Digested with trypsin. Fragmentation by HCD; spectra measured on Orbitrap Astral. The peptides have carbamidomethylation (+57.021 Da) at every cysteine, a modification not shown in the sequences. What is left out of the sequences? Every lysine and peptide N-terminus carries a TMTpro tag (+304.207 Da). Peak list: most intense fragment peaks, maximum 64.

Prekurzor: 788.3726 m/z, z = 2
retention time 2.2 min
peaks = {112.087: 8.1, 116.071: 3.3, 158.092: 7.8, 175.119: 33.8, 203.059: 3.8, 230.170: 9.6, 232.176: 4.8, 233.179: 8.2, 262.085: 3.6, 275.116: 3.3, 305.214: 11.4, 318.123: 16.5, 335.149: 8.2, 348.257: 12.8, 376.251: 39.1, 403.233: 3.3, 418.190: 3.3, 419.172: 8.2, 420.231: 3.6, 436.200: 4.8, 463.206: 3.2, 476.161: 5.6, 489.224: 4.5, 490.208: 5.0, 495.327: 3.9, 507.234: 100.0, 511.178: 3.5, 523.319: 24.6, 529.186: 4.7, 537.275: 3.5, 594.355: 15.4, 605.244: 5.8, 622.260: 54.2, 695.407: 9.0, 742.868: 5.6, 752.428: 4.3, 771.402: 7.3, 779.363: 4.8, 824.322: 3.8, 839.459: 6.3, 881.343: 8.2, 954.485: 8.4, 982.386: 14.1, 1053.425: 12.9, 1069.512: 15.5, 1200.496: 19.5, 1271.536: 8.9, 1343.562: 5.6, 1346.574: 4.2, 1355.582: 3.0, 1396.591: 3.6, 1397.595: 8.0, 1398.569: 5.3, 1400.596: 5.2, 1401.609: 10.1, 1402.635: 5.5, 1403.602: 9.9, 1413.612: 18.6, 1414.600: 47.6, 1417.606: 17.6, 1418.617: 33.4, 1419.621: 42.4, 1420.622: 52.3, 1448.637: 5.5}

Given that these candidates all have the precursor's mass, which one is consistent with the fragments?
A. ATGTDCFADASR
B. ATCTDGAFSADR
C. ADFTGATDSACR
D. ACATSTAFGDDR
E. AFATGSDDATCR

E (AFATGSDDATCR). Ion types: b and y; matched: 4 for A, 4 for B, 6 for C, 4 for D and 18 for E.

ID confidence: 99%
Peak identities: 112.087 [Imm-R-NH3], 158.092 [y1-NH3], 175.119 [y1], 262.085 [internal-TC], 305.214 [tag ion], 318.123 [y2-NH3], 335.149 [y2], 348.257 [a1], 376.251 [b1], 418.190 [y3-H2O], 419.172 [y3-NH3], 436.200 [y3], 489.224 [y4-H2O], 490.208 [y4-NH3], 495.327 [a2], 507.234 [y4], 523.319 [b2], 594.355 [b3], 622.260 [y5], 695.407 [b4], 752.428 [b5], 779.363 [prec-H2O^2], 824.322 [y7], 839.459 [b6], 881.343 [y8], 954.485 [b7], 982.386 [y9], 1053.425 [y10], 1069.512 [b8], 1200.496 [y11]